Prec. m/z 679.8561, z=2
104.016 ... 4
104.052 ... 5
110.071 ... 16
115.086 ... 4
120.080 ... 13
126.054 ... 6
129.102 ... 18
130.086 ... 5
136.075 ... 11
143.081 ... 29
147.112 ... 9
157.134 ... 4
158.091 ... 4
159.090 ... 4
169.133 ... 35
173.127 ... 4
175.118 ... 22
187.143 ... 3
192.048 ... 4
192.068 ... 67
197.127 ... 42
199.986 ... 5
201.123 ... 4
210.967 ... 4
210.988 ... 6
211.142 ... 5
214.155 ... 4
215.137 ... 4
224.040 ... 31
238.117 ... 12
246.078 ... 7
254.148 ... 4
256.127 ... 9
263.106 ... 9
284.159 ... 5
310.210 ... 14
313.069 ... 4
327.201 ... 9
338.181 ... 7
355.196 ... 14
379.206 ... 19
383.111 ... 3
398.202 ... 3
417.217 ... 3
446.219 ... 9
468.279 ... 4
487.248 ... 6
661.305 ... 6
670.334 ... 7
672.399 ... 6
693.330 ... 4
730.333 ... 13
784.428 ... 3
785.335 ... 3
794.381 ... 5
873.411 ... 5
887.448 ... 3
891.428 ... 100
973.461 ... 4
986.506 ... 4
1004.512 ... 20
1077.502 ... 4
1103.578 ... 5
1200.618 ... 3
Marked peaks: y(1) +R = 175.12, y(3) +GF = 379.21, y(6) +AQD = 693.33, y(7) +T = 794.38, y(8) +P = 891.43, y(8)^2+ = 446.22, y(9) +L = 1004.51, y(10) +V = 1103.58, y(11) +P = 1200.62, b(3) +ASP = 256.13, b(4) +V = 355.20, b(5) +L = 468.28, y(1)-NH3 = 158.09, y(8)-H2O = 873.41, y(9)-H2O = 986.51, b(3)-H2O = 238.12, a(4) = 327.20, internal SPV = 284.16, internal PVL = 310.21, internal PTAQ = 398.20, imm F = 120.08
Peptide candidates:
* ASPVLPTAQDGFR: 99%
Mods: none | Molecular formula: C60H95N17O19 | Error: -1.0 ppm | Explained intensity: 40% | Cleavages seen: 8 of 12 | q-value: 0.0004 | Neutral mass: 1357.698 Da

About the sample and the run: The digesting enzyme was trypsin. Data were collected on Q Exactive HF.